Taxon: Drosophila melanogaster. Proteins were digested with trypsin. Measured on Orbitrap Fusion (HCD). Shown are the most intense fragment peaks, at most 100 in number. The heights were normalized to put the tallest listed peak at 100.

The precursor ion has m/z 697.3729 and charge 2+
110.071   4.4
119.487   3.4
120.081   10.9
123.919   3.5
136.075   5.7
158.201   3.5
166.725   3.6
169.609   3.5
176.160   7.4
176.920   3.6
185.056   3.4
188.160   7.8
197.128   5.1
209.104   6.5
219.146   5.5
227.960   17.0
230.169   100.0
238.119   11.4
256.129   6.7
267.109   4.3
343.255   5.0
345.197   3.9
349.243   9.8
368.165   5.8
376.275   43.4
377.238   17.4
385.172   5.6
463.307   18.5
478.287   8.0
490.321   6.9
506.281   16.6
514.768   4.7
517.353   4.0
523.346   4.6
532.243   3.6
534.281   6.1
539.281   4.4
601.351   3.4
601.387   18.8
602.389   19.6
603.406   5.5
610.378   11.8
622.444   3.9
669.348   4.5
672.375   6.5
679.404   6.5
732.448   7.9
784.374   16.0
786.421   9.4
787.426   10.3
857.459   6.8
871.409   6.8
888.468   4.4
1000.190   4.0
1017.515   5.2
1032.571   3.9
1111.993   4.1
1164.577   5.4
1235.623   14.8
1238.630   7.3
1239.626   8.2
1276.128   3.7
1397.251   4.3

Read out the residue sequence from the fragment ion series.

A precursor at m/z 697.3729 with charge 2+ means a neutral mass of 1392.731 Da.

y series, reading in from the C-terminus, initial value water plus a proton (19.018):
y1 376.275: +357.257 = K(+229.16)
y2 523.346: +147.071 = F
y3 610.378: +87.032 = S
y5 888.468: +278.090 = a mass that would fit D + Y, or F + M, or M + M(+15.99)
y6 1017.515: +129.047 = E
Going from the last y ion to the whole peptide (MH+): 376.22 = F with the terminal +229.16

b series | from N-terminus | start H+ (1.007):
b1 377.238: +376.231 = F with the terminal +229.16
b2 506.281: +129.043 = E
b3 669.348: +163.067 = Y
b4 784.374: +115.026 = D
b5 871.409: +87.035 = S
The last b ion falls 504.32 short of MH+ minus water, which corresponds to a mass that would fit F + K(+229.16)

Assigned peptide [TMT6plex]-FEYDSFK[TMT6plex], theoretical mass 1392.733 Da.

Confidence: 99%
Peak annotations:
120.08,imm. F
136.08,imm. Y
230.17,tag ion
349.24,a1
376.28,y1
377.24,b1
478.29,a2
506.28,b2
523.35,y2
610.38,y3
669.35,b3
784.37,b4
871.41,b5
888.47,y5
1017.52,y6